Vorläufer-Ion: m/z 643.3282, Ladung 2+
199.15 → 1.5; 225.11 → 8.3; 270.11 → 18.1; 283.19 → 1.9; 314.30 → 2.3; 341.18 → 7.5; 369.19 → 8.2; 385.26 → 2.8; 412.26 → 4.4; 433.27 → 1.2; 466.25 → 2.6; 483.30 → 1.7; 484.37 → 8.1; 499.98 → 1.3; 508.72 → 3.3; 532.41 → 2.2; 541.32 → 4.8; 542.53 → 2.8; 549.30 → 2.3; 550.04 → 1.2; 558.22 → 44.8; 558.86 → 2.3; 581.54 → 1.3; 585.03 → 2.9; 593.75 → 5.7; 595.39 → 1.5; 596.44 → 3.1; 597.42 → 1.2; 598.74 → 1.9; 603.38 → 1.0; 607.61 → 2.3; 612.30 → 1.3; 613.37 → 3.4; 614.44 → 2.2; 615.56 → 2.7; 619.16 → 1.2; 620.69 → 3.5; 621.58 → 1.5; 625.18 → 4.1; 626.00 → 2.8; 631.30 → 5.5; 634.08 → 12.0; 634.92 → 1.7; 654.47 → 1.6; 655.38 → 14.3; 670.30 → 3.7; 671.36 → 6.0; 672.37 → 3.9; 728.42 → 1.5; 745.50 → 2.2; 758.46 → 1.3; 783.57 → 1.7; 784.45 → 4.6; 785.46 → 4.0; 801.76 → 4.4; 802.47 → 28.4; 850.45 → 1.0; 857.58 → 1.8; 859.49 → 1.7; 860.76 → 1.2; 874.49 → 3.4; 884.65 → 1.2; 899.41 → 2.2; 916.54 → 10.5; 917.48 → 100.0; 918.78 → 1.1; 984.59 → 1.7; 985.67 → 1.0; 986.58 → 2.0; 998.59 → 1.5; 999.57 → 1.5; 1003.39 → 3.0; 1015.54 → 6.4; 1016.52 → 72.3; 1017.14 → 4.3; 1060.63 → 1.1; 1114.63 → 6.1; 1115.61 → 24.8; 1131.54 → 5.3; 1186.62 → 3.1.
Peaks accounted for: 412.26 -> y4, 541.32 -> y5 +E, 655.38 -> y6 +N, 802.47 -> y7 +F, 917.48 -> y8 +D, 1016.52 -> y9 +V, 1115.61 -> y10 +V, 558.22 -> y10^2+, 1186.62 -> y11 +A, 270.11 -> b3 +VAV, 369.19 -> b4 +V, 484.37 -> b5 +D, 631.30 -> b6 +F, 745.50 -> b7 +N, 874.49 -> b8 +E, 1003.39 -> b9 +E, 1131.54 -> b11 +GA, 784.45 -> y7-18, 899.41 -> y8-18, 466.25 -> b5-18, 613.37 -> b6-18, 1114.63 -> b11-17, 634.08 -> parent-18^2+
Peptide call: VAVVDFNEEGAK(+8)
Estimated confidence: almost certain
Molecular formula: C50[13C]6H88N12[15N]2O20 | Monoisotopic mass: 1284.6441 Da | Error: -1.8 ppm | Matched intensity: 72% | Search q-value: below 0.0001 | Order not shown by the fragments: G10-A11

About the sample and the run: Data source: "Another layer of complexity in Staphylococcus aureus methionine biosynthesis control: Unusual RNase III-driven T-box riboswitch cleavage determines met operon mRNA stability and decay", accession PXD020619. Sample species: Staphylococcus aureus subsp. aureus str. Newman. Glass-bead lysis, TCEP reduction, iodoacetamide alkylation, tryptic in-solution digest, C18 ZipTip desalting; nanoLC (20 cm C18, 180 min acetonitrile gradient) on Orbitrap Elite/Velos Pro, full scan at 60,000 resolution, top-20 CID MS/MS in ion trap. Enzyme: trypsin. Fragmentation type: CID. MS2 resolution: low (0.5 m/z tolerance).